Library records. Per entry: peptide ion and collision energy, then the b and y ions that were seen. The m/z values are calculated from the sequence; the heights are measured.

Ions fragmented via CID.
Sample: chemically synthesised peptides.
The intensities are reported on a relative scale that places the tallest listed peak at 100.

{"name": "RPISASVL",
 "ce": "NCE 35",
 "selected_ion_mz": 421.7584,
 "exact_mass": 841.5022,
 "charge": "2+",
 "ions": [[132.10, 16, "y1"], [231.17, 7, "y2"], [254.16, 4, "b2"], [306.68, 3, "b6^2"], [318.20, 2, "y3"], [356.21, 42, "b7^2"], [367.25, 4, "b3"], [454.28, 2, "b4"], [476.27, 2, "y5"], [525.31, 5, "b5"], [589.36, 2, "y6"], [612.35, 23, "b6"], [711.41, 100, "b7"]]}

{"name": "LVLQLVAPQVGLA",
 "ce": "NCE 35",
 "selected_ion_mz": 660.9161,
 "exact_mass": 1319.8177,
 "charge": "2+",
 "ions": [[213.16, 5, "b2"], [260.16, 3, "y3"], [326.24, 10, "b3"], [359.23, 4, "y4"], [454.30, 14, "b4"], [487.29, 10, "y5"], [567.39, 64, "b5"], [584.34, 100, "y6"], [655.38, 9, "y7"], [666.45, 49, "b6"], [737.49, 84, "b7"], [754.45, 14, "y8"], [867.53, 5, "y9"], [962.60, 8, "b9"], [995.59, 4, "y10"], [1061.67, 13, "b10"], [1118.69, 27, "b11"]]}

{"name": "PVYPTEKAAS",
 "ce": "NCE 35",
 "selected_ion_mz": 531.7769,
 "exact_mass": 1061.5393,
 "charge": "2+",
 "ions": [[177.09, 2, "y2"], [197.13, 31, "b2"], [352.18, 4, "y7^2"], [360.19, 41, "b3"], [376.22, 3, "y4"], [408.22, 4, "b7^2"], [433.72, 28, "y8^2"], [443.74, 8, "b8^2"], [457.24, 5, "b4"], [479.26, 49, "b9^2"], [483.25, 7, "y9^2"], [505.26, 8, "y5"], [558.29, 3, "b5"], [606.31, 7, "y6"], [687.33, 10, "b6"], [703.36, 100, "y7"], [815.43, 4, "b7"], [866.43, 77, "y8"], [886.47, 5, "b8"], [957.50, 8, "b9"], [965.49, 4, "y9"]]}

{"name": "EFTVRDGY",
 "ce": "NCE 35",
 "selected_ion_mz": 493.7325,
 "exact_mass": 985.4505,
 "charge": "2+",
 "ions": [[182.08, 35, "y1"], [239.10, 7, "y2"], [277.12, 5, "b2"], [354.13, 10, "y3"], [355.68, 10, "y6^2"], [374.68, 3, "b6^2"], [378.17, 2, "b3"], [403.20, 100, "b7^2"], [429.21, 2, "y7^2"], [477.23, 4, "b4"], [510.23, 57, "y4"], [609.30, 11, "y5"], [633.34, 1, "b5"], [710.35, 13, "y6"], [748.36, 1, "b6"], [805.38, 18, "b7"], [857.42, 1, "y7"]]}

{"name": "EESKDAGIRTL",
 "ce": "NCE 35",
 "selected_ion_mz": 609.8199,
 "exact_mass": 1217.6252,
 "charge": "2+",
 "ions": [[389.25, 31, "y3"], [480.78, 100, "y9^2"], [493.75, 15, "b9^2"], [502.33, 8, "y4"], [544.27, 38, "b10^2"], [545.30, 23, "y10^2"], [559.36, 54, "y5"], [589.25, 23, "b5"], [630.39, 77, "y6"], [660.28, 15, "b6"], [745.42, 77, "y7"], [960.55, 8, "y9"]]}

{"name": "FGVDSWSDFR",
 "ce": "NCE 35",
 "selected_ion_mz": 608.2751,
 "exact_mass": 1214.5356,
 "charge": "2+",
 "ions": [[175.12, 1, "y1"], [205.10, 12, "b2"], [304.17, 13, "b3"], [322.19, 67, "y2"], [399.18, 1, "y6^2"], [419.19, 35, "b4"], [437.21, 14, "y3"], [506.22, 30, "b5"], [524.25, 51, "y4"], [534.74, 5, "y9^2"], [692.30, 12, "b6"], [710.33, 53, "y5"], [779.34, 7, "b7"], [797.36, 64, "y6"], [894.36, 59, "b8"], [912.38, 100, "y7"], [1011.45, 17, "y8"], [1041.43, 4, "b9"], [1068.47, 13, "y9"]]}

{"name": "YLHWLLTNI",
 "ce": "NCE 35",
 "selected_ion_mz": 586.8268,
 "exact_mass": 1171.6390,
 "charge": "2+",
 "ions": [[246.14, 38, "y2"], [277.15, 2, "b2"], [300.65, 3, "b4^2"], [347.19, 47, "y3"], [414.21, 19, "b3"], [460.28, 32, "y4"], [464.26, 6, "b7^2"], [521.28, 83, "b8^2"], [573.36, 9, "y5"], [600.29, 5, "b4"], [713.38, 38, "b5"], [759.44, 15, "y6"], [826.46, 100, "b6"], [896.50, 3, "y7"], [927.51, 72, "b7"], [1041.55, 23, "b8"]]}

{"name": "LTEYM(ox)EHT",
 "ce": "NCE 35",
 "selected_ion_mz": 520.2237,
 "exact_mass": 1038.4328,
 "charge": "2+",
 "ions": [[215.14, 32, "b2"], [344.18, 2, "b3"], [386.17, 2, "y3"], [413.16, 13, "y6^2"], [460.69, 2, "b7^2"], [463.68, 25, "y7^2"], [507.24, 2, "b4"], [696.27, 29, "y5"], [825.31, 100, "y6"], [926.36, 27, "y7"]]}

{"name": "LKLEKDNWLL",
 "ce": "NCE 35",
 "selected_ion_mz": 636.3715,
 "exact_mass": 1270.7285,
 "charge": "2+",
 "ions": [[242.19, 11, "b2"], [245.19, 3, "y2"], [355.27, 5, "b3"], [431.27, 3, "y3"], [484.31, 11, "b4"], [514.28, 11, "b8^2"], [515.78, 2, "y8^2"], [545.31, 3, "y4"], [570.82, 100, "b9^2"], [579.83, 18, "y9^2"], [612.41, 10, "b5"], [727.43, 8, "b6"], [788.43, 6, "y6"], [841.48, 3, "b7"], [917.47, 8, "y7"], [1027.56, 13, "b8"], [1030.56, 31, "y8"], [1140.64, 2, "b9"]]}

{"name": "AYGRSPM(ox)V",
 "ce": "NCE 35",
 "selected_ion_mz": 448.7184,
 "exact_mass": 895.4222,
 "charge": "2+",
 "ions": [[235.11, 22, "b2"], [265.12, 2, "y2"], [292.13, 1, "b3"], [331.67, 1, "y6^2"], [362.17, 8, "y3"], [390.18, 62, "b7^2"], [413.20, 23, "y7^2"], [535.26, 8, "b5"], [605.31, 3, "y5"], [632.32, 1, "b6"], [662.33, 100, "y6"], [779.35, 4, "b7"], [825.39, 2, "y7"]]}

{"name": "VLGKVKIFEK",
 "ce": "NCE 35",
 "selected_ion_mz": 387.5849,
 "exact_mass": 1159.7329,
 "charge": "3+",
 "ions": [[213.16, 7, "b2"], [268.66, 2, "y4^2"], [369.77, 2, "b7^2"], [423.22, 1, "y3"], [474.80, 100, "y8^2"], [531.34, 45, "y9^2"], [536.31, 1, "y4"]]}